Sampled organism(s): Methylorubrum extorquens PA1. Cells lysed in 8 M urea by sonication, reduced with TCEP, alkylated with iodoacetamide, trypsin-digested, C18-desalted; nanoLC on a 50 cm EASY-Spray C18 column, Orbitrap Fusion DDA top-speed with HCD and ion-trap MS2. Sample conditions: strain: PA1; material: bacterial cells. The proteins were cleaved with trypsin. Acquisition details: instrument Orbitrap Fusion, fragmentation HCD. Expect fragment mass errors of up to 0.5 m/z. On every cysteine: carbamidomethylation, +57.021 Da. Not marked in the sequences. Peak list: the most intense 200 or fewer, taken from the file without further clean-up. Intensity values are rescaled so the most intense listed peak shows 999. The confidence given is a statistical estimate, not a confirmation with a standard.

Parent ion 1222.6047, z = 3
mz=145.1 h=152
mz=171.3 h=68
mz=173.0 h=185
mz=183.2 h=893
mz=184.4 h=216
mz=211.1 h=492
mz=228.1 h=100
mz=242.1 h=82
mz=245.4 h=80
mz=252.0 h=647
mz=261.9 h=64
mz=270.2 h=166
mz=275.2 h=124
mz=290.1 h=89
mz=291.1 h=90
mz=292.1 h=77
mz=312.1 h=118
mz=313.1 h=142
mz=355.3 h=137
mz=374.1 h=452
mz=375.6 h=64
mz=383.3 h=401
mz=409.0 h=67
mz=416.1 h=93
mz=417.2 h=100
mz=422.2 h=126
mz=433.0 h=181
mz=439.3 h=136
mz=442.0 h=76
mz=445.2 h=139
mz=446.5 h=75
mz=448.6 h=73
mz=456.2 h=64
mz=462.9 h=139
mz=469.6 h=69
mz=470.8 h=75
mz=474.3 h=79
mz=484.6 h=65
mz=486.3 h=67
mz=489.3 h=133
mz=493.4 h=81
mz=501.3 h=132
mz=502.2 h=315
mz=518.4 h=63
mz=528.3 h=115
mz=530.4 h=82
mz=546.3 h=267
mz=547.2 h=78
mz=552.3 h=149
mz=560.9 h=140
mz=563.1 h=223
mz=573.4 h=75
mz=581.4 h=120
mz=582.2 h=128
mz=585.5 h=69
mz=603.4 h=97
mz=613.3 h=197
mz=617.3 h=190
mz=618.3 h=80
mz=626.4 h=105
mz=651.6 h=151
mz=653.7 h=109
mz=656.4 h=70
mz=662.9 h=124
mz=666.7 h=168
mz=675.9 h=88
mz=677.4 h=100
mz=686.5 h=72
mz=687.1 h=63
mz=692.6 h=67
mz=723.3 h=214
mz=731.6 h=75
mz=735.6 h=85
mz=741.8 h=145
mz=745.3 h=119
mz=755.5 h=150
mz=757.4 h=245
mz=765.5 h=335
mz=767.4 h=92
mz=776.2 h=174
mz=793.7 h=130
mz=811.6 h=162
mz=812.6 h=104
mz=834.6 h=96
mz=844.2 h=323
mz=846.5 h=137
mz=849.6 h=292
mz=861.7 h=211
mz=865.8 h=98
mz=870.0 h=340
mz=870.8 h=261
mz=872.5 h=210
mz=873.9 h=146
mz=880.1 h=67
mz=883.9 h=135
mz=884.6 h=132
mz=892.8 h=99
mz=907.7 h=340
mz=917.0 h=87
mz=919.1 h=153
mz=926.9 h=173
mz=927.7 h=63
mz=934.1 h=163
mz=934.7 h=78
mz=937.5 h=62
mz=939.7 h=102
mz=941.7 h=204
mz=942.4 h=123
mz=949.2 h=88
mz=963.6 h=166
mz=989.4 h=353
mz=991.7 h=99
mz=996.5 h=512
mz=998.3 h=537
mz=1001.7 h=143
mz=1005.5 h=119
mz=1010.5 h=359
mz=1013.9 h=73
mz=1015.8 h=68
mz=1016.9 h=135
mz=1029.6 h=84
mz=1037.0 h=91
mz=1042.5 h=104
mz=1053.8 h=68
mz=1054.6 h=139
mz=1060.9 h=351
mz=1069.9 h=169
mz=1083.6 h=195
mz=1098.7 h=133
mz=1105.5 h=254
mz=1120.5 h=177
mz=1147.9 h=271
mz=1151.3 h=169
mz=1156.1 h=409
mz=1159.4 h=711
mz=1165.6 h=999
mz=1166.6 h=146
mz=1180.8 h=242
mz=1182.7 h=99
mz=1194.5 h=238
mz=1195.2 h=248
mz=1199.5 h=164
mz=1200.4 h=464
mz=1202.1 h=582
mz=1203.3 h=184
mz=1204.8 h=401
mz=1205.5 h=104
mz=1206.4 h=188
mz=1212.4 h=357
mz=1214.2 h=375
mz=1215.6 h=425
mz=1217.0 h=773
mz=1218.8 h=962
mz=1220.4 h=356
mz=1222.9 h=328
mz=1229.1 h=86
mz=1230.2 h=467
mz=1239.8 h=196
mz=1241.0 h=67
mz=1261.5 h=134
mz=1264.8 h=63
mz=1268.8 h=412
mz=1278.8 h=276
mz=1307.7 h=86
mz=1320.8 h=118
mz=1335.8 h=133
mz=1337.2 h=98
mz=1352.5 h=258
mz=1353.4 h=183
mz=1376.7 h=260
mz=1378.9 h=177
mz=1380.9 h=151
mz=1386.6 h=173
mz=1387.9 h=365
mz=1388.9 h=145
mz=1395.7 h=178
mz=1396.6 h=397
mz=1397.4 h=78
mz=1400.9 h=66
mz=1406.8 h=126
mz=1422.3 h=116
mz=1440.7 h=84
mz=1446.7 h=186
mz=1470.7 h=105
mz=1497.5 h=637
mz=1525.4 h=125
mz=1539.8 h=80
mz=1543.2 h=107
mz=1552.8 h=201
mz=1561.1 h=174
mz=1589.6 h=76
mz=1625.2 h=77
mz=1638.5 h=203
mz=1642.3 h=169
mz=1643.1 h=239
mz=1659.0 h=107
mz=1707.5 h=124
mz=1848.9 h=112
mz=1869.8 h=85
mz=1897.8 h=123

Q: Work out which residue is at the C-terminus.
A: R = arginine.

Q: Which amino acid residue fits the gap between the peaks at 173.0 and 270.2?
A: Spacing 97.2 -> proline (P), residue mass 97.1.

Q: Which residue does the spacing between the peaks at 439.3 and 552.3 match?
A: A difference of 113.0 is observed; it matches leucine or isoleucine (L/I), residue mass 113.1.

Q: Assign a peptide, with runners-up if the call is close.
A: ATPIYQTTSFVFDDVDHAASLFGLQAFGNIYTR
Confidence in the match: 99%

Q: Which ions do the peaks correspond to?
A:
145.1 → a2
173.0 → b2
242.1 → a3
270.2 → b3
383.3 → b4
422.2 → y3-NH3
439.3 → y3
528.3 → b5-H2O
546.3 → b5
547.2 → b5 isotope
552.3 → y4
656.4 → b6-H2O
723.3 → y6
757.4 → b7-H2O
963.6 → b9
998.3 → y27+++
1165.6 → y31+++ or y10-NH3
1182.7 → y10
1214.2 → b22++
1217.0 → prec-H2O+++
1229.1 → y22++
1239.8 → y11
1241.0 → y11 isotope
1278.8 → y23++
1386.6 → y12
1395.7 → y25++
1642.3 → y29++

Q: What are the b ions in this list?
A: b2, b3, b4, b5, b9 and b22.

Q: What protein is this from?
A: O-acetylhomoserine aminocarboxypropyltransferase (KEC54_14375, A0AAX3W9S2), residues 27 to 59.

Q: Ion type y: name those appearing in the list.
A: y3, y4, y6, y10, y11, y12, y22, y23, y25, y27 and y29.

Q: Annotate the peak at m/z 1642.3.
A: m/z 1642.3 is due to y29++, that is, the last 29 residues (YQTTSFVFDDVDHAASLFGLQAFGNIYTR), charge 2+.